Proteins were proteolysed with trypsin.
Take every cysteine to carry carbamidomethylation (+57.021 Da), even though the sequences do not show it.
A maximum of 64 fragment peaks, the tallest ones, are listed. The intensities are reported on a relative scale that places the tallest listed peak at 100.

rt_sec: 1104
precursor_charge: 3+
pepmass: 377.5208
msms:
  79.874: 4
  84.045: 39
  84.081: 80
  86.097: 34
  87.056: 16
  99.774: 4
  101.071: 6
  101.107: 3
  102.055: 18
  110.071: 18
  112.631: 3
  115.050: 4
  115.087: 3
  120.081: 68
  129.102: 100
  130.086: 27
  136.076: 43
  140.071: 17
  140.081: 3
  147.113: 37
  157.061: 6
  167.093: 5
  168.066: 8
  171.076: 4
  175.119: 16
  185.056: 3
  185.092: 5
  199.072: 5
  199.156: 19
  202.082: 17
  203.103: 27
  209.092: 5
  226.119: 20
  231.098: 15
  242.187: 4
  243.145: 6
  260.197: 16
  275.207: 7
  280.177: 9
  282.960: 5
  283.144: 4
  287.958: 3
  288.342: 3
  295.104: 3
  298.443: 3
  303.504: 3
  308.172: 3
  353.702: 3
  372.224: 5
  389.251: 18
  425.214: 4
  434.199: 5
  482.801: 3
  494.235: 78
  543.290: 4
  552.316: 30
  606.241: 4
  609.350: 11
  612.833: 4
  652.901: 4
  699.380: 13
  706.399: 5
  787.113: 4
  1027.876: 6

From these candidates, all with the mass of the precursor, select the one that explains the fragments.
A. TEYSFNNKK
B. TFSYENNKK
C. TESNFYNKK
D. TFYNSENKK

TESNFYNKK (C). A count of matched b and y ions gives 4 for A, 3 for B, 6 for C and 3 for D.

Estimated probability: 0.99
Identified fragments: [(129.102, "y1-H2O+"), (84.081, "imm(K-NH3)"), (120.081, "imm(F)"), (136.076, "imm(Y)"), (84.045, "imm(E-H2O)"), (147.113, "y1+"), (552.316, "y4+"), (130.086, "y1-NH3+"), (203.103, "a2+"), (102.055, "imm(E)"), (389.251, "y3+"), (87.056, "imm(N)"), (231.098, "b2+"), (699.380, "y5+"), (275.207, "y2+"), (372.224, "y3-NH3+"), (101.107, "imm(K)")]